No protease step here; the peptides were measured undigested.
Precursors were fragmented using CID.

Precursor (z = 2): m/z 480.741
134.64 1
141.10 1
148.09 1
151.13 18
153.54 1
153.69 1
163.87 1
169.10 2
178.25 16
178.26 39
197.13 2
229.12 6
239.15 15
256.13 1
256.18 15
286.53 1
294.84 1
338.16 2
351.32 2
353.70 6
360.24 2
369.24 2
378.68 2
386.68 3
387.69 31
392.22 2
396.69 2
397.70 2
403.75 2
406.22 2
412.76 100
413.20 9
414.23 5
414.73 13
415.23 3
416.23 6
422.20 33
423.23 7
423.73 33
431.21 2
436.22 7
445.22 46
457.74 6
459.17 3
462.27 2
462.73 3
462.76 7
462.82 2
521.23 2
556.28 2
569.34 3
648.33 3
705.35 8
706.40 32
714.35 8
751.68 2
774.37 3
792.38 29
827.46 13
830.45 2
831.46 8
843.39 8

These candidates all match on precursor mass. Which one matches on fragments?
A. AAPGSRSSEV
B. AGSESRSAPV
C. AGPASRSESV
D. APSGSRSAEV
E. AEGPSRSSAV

Option D.

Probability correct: 99%
Matched peaks: 648.33 (y6), 705.35 (y7), 792.38 (y8), 396.69 (y8++), 445.22 (y9++), 169.10 (b2), 256.13 (b3), 556.28 (b6), 714.35 (b8), 843.39 (b9), 422.20 (b9++), 229.12 (y2-H2O), 774.37 (y8-H2O), 387.69 (y8-H2O++), 436.22 (y9-H2O++), 413.20 (b9-H2O++), 141.10 (a2)